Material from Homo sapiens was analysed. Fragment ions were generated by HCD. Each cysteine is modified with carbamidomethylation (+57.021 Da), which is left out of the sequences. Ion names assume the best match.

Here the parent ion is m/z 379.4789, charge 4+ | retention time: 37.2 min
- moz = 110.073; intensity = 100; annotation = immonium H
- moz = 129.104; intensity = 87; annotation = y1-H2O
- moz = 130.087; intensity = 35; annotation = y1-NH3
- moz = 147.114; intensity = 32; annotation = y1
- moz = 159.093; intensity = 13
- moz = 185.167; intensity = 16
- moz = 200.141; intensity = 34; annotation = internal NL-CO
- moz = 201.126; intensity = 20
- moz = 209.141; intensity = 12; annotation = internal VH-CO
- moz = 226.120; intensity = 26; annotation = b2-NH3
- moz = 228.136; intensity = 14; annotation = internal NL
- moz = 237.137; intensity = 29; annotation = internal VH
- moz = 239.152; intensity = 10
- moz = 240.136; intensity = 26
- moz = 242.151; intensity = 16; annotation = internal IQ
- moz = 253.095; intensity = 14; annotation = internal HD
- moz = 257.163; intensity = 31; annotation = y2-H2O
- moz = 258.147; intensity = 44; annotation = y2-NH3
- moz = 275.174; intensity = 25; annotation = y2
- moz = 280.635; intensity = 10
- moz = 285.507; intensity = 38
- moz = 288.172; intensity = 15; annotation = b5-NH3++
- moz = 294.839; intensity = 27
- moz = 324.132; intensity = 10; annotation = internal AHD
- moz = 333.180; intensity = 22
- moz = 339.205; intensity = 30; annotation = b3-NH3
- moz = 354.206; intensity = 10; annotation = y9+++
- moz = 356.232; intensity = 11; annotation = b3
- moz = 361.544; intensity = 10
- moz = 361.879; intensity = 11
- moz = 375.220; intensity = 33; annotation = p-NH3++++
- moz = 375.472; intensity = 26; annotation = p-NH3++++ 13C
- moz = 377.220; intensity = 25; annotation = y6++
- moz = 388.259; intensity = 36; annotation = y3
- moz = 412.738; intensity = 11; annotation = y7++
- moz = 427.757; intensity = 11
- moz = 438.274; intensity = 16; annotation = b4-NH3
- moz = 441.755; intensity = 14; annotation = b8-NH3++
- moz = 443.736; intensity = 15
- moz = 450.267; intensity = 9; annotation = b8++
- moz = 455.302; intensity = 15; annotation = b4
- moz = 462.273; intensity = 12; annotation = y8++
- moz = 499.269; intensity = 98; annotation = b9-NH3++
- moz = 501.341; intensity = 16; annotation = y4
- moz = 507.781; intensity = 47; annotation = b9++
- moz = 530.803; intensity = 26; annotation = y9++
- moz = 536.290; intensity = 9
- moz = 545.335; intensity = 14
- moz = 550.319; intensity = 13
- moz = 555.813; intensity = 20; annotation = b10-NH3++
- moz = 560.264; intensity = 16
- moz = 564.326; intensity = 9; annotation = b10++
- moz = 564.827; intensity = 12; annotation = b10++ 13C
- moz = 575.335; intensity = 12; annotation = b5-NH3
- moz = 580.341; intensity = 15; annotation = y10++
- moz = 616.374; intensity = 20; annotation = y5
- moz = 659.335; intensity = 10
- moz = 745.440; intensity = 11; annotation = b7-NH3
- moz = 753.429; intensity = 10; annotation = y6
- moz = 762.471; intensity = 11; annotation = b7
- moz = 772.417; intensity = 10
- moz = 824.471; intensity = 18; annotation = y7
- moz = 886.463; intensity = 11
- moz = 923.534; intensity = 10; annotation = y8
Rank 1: KNLVHVAHDLIQK
Reliability: secure
Chemical formula: C68H115N21O18; Calculated monoisotopic mass: 1513.8729 Da; Precursor error: +9.0 ppm; Matched intensity: 78%; Measured neutral mass: 1513.886 Da; Order not shown by the fragments: K1-L3